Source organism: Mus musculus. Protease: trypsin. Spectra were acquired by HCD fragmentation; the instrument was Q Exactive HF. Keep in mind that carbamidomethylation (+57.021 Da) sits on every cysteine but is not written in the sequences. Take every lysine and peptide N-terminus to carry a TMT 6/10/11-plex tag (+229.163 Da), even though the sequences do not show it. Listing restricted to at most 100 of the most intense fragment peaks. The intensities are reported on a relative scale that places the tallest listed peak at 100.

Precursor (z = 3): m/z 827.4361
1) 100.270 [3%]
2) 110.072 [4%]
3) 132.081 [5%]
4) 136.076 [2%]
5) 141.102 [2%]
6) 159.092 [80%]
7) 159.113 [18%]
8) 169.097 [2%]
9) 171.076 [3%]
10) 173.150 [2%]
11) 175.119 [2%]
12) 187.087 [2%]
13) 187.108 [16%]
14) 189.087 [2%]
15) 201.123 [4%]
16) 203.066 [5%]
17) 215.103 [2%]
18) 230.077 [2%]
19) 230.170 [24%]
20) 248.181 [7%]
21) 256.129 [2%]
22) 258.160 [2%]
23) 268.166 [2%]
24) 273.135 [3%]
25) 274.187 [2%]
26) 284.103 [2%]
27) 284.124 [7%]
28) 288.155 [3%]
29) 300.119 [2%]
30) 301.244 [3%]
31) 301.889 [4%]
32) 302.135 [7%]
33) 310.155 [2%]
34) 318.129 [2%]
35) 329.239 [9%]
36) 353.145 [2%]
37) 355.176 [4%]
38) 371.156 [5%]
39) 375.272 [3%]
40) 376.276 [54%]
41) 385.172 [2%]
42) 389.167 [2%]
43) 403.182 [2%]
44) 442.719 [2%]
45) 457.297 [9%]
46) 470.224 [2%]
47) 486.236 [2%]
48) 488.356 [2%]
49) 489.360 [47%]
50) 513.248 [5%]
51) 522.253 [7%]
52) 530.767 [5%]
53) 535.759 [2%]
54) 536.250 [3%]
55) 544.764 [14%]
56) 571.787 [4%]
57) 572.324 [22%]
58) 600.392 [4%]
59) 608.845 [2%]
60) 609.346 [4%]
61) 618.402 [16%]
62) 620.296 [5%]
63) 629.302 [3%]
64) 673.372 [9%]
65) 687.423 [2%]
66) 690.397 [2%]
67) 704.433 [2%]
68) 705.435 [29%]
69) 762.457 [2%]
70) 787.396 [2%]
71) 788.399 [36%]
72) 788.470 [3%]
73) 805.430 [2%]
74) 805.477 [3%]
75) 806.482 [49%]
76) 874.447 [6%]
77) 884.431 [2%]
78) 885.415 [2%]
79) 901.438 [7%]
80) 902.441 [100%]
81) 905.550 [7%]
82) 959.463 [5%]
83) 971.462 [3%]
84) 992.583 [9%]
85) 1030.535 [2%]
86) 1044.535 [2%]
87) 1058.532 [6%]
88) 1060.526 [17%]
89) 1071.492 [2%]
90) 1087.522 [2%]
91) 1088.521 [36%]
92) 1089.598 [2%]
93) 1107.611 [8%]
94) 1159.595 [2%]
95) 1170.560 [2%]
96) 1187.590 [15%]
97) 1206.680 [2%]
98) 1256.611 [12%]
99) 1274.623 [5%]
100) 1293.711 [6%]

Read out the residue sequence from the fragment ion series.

Precursor m/z 827.4361 at 3+ works out to 2479.286 Da neutral mass.

y ions in order from the C-terminus, measured from water plus a proton (19.018):
y1 376.276: +357.258 = K(+229.16)
y2 489.360: +113.084 = L/I
y3 618.402: +129.042 = E
y4 705.435: +87.033 = S
y5 806.482: +101.047 = T
y6 905.550: +99.068 = V
y7 992.583: +87.033 = S
y8 1107.611: +115.028 = D
y9 1206.680: +99.069 = V
y10 1293.711: +87.031 = S
Subtracting the last y ion from MH+: 1186.58 = an open gap

The b series goes from the N-terminus, and its starting value is a proton (1.007):
b1 329.239: +328.232 = V with the terminal +229.16
b2 457.297: +128.058 = Q
b3 572.324: +115.027 = D
b4 673.372: +101.048 = T
b5 788.399: +115.027 = D
b6 902.441: +114.042 = N
b7 1088.521: +186.080 = W
b8 1187.590: +99.069 = V
b9 1274.623: +87.033 = S

Match: VQDTDNWVSVDSVTSEIK, calculated mass 2479.285 Da. The ladders do not distinguish L from I.

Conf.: 99%
Assigned peaks:
- y1, 376.276
- y2, 489.360
- y3, 618.402
- y4, 705.435
- y5, 806.482
- y6, 905.550
- y7, 992.583
- y8, 1107.611
- y9, 1206.680
- y10, 1293.711
- b1, 329.239
- b2, 457.297
- b3, 572.324
- b4, 673.372
- b5, 788.399
- b6, 902.441
- b7, 1088.521
- b8, 1187.590
- b9, 1274.623
- y3-H2O, 600.392
- y4-H2O, 687.423
- y5-H2O, 788.470
- y8-H2O, 1089.598
- b6-H2O, 884.431
- b6-NH3, 885.415
- b7-NH3, 1071.492
- b8-NH3, 1170.560
- b9-H2O, 1256.611
- a1, 301.244
- a6, 874.447
- a7, 1060.526
- a8, 1159.595
- internal VS-CO, 159.113
- internal VS-H2O, 169.097
- internal TS-H2O, 171.076
- internal VS, 187.108
- internal TS, 189.087
- internal VT, 201.123
- internal DS, 203.066
- internal VD, 215.103
- internal DN, 230.077
- internal SVD-H2O, 284.124
- internal SVT, 288.155
- internal TSE-H2O, 300.119
- internal SVD, 302.135
- internal TSE, 318.129
- internal SVDS, 389.167
- internal DSVT, 403.182
- imm. W, 159.092
- tag ion, 230.170